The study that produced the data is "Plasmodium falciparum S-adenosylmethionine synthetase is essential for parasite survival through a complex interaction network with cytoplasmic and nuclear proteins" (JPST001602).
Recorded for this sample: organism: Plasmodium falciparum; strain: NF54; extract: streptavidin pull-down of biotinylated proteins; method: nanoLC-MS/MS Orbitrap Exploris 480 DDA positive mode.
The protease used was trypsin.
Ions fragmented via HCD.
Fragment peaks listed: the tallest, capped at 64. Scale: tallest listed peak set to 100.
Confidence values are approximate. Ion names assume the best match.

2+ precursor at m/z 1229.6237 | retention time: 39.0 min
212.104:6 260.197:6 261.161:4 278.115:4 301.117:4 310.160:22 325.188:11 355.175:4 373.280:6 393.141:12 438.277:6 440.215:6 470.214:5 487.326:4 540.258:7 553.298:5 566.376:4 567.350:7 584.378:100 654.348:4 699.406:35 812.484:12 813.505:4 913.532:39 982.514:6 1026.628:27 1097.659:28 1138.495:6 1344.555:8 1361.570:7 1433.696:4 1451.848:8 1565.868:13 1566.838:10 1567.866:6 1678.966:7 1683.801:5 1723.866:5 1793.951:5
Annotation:
- y2, 260.197
- y3, 373.280
- y4, 487.326
- y5, 584.378
- y6, 699.406
- y7, 812.484
- y8, 913.532
- y9, 1026.628
- y10, 1097.659
- y11, 1451.848
- y12, 1565.868
- y13, 1678.966
- y14, 1793.951
- b2, 278.115
- b3, 393.141
- b10, 1361.570
- y5-NH3, 567.350
- b10-NH3, 1344.555
- PN internal, 212.104
- NDA internal, 301.117
- PNL internal, 325.188
- IDPN internal, 440.215
- NK[+226.0776]A internal, 540.258
What it could be: {"YNDASNDLNK[+226.0776]ALTIDPNLLK": 0.90}
Precursor error: +4.8 ppm
Explained intensity: 78%
Bond coverage: 15 of 19
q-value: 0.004
Order not fixed by the main ion series: Y1-N2, A4-N6, L19-K20